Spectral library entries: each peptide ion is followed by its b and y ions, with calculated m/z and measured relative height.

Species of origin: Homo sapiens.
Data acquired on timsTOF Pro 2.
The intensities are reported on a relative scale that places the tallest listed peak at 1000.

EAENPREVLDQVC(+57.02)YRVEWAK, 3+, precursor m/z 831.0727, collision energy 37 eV
330.130 : 379 b3
404.229 : 379 y3
444.173 : 552 b4
556.271 : 388 y8^2
641.307 : 457 b11^2
669.835 : 1000 y10^2
783.890 : 86 y12^2
833.424 : 95 y13^2
925.437 : 414 b8
930.439 : 198 b15^2
951.505 : 233 y7
1038.521 : 233 b9
1044.494 : 466 b17^2
1081.544 : 448 y17^2
1111.535 : 362 y8
1137.534 : 336 b18^2
1146.066 : 388 y18^2
1153.548 : 310 b10
1173.053 : 284 b19^2
1281.607 : 535 b11
1338.662 : 267 y10
1380.675 : 86 b12
1453.689 : 198 y11

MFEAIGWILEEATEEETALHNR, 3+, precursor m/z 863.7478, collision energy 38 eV
279.116 : 321 b2
289.162 : 539 y2
408.159 : 295 b3
426.221 : 513 y3
479.196 : 397 b4
539.305 : 192 y4
592.280 : 154 b5
600.286 : 577 y10^2
610.342 : 513 y5
649.301 : 397 b6
700.326 : 782 y12^2
711.390 : 423 y6
821.389 : 680 y14^2
835.381 : 333 b7
840.432 : 654 y7
877.931 : 1000 y15^2
970.971 : 461 y16^2
999.482 : 667 y17^2
1056.024 : 385 y18^2
1091.542 : 731 y19^2
1156.064 : 321 y20^2
1199.565 : 333 y10
1270.602 : 154 y11
1319.634 : 154 b11
1399.645 : 128 y12
1528.687 : 141 y13

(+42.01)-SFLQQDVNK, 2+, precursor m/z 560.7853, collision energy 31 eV
261.156 : 453 y2
390.202 : 924 b3
518.261 : 1000 b4
603.310 : 773 y5
646.320 : 698 b5
761.346 : 642 b6
860.415 : 887 b7

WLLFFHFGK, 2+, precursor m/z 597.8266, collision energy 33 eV
300.171 : 129 b2
351.203 : 588 y3
413.255 : 129 b3
488.262 : 1000 y4
635.330 : 353 y5
782.398 : 541 y6
895.482 : 600 y7
1008.567 : 118 y8

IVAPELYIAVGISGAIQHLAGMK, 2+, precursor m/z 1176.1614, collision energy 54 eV
284.197 : 161 b3
335.175 : 661 y3
406.212 : 419 y4
510.292 : 387 b5
519.296 : 177 y5
623.376 : 629 b6
656.355 : 1000 y6
784.413 : 516 y7
786.440 : 161 b7
897.497 : 177 y8
899.524 : 791 b8
968.535 : 161 y9
970.561 : 355 b9
1025.556 : 677 y10
1069.629 : 355 b10
1112.588 : 194 y11
1126.651 : 323 b11
1225.672 : 693 y12
1239.735 : 161 b12
1282.694 : 194 y13
1326.767 : 419 b13
1381.762 : 161 y14
1383.788 : 887 b14
1452.799 : 177 y15
1454.825 : 194 b15
1565.883 : 403 y16
1567.909 : 194 b16

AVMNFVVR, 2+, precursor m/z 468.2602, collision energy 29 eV
274.187 : 413 y2
373.256 : 596 y3
416.196 : 193 b4
520.324 : 789 y4
563.265 : 101 b5
634.367 : 954 y5
765.408 : 1000 y6
864.476 : 349 y7

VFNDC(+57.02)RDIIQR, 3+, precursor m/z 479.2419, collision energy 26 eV
303.178 : 164 y2
416.262 : 122 y3
480.756 : 1000 y7^2
529.346 : 164 y4
538.269 : 143 y8^2
595.291 : 352 y9^2
644.373 : 139 y5
668.825 : 526 y10^2

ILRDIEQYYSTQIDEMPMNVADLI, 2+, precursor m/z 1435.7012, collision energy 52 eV
498.303 : 186 b4
530.318 : 525 y5
644.361 : 610 y6
868.489 : 508 b7
872.455 : 1000 y8
1003.495 : 542 y9
1031.552 : 390 b8
1132.538 : 610 y10
1194.615 : 458 b9
1247.565 : 491 y11
1360.649 : 390 y12
1382.695 : 661 b11
1510.754 : 542 b12
1623.838 : 220 b13

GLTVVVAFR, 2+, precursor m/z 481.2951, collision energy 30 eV
272.160 : 329 b3
322.187 : 280 y2
371.229 : 68 b4
393.224 : 224 y3
470.297 : 68 b5
492.293 : 590 y4
591.361 : 1000 y5
690.430 : 360 y6
791.477 : 180 y7